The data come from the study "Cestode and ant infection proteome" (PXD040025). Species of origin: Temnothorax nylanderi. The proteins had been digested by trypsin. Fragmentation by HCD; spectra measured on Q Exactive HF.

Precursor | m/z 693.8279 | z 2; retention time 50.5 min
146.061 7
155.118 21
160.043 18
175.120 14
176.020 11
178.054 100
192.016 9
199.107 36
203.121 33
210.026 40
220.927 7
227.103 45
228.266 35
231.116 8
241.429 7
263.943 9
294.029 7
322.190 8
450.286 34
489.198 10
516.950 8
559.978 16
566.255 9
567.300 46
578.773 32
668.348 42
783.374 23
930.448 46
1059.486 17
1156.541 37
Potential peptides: {"VMPEFDTPGHTR": "99%"}
Modified residues: none
Chemical formula: C60H91N17O19S
Calculated mass: 1385.6398 Da
Bond coverage: 7 of 11
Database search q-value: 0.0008
Order not fixed by the main ion series: V1-M2, P8-T11
Labelled peaks: 175.120 (y1); 199.107 (int(TP)); 203.121 (a2); 227.103 (int(PE)); 231.116 (b2); 489.198 (int(PEFD)); 567.300 (y5); 578.773 (y10++); 668.348 (y6); 783.374 (y7); 930.448 (y8); 1059.486 (y9); 1156.541 (y10)